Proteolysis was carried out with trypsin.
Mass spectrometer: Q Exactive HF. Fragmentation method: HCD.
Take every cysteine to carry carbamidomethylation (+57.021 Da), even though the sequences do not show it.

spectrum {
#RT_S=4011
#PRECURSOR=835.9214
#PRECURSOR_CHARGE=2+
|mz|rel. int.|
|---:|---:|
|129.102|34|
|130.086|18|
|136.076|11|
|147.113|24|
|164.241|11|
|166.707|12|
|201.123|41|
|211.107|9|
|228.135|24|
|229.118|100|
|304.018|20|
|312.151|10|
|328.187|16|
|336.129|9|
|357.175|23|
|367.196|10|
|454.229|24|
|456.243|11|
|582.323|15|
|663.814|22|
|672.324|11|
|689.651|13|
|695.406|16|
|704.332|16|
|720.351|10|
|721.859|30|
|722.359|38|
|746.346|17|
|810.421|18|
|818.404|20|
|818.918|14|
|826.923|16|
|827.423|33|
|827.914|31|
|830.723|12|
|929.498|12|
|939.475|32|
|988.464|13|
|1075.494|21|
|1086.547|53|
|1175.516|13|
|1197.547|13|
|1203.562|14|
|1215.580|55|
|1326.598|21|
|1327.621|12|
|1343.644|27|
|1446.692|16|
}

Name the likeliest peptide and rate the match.
VEVQEFEDIKSGYK
How sure: near certain

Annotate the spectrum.
129.102 [y1-H2O]; 130.086 [y1-NH3]; 136.076 [imm Y]; 147.113 [y1]; 201.123 [a2]; 211.107 [b2-H2O]; 228.135 [VQ internal]; 229.118 [b2]; 328.187 [b3]; 357.175 [EVQ internal]; 367.196 [y3]; 454.229 [y4]; 456.243 [b4]; 582.323 [y5]; 663.814 [y11-NH3^2]; 672.324 [y11^2]; 695.406 [y6]; 721.859 [y12^2]; 722.359 [y12^2 isotope]; 939.475 [y8]; 1086.547 [y9]; 1215.580 [y10]; 1343.644 [y11]

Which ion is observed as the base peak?
m/z 229.118 represents b2, namely the first 2 residues (VE), charge 1+.

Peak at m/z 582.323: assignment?
You are looking at y5 at m/z 582.323, which corresponds to the last 5 residues (KSGYK), charge 1+.

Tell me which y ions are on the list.
y1, y3, y4, y5, y6, y8, y9, y10, y11 and y12.

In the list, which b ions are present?
b2, b3 and b4.